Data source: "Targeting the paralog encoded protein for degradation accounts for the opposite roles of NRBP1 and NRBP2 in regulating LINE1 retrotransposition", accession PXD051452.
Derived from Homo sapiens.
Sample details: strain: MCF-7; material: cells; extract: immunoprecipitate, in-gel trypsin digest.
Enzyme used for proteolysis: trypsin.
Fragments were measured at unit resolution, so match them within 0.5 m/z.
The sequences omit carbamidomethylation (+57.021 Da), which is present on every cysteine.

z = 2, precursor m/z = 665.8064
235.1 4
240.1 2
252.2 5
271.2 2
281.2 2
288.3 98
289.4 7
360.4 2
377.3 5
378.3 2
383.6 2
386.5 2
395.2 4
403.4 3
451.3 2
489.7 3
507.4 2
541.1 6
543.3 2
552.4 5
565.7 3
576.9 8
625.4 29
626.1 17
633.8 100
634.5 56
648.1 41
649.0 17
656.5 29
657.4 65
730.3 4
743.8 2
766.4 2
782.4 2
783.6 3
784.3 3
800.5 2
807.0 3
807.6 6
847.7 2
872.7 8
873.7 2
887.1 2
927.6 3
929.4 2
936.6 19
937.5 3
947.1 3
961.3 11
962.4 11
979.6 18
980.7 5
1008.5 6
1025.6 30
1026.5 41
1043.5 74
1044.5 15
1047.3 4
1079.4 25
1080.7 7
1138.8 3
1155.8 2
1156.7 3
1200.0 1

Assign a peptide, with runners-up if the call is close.
NHE(+14.02)EEM(+15.99)KDLR
Posterior probability: 0.90

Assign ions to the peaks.
288.3 y2, 403.4 y3, 807.6 y6, 936.6 y7, 1079.4 y8, 252.2 b2, 395.2 b3, 800.5 b6, 1043.5 b8, 1156.7 b9, 271.2 y2-NH3, 235.1 b2-NH3, 377.3 b3-H2O, 782.4 b6-H2O, 1025.6 b8-H2O, 1026.5 b8-NH3, 1138.8 b9-H2O, 625.4 a5, 937.5 y7 13C, 1044.5 b8 13C

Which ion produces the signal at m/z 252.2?
The peak at m/z 252.2 comes from b2, that is, the first 2 residues (NH), charge 1+.

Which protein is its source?
Keratin, type I cytoskeletal 10 (KRT10, P13645), residues 286 to 295.

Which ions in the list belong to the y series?
y2, y3, y6, y7 and y8.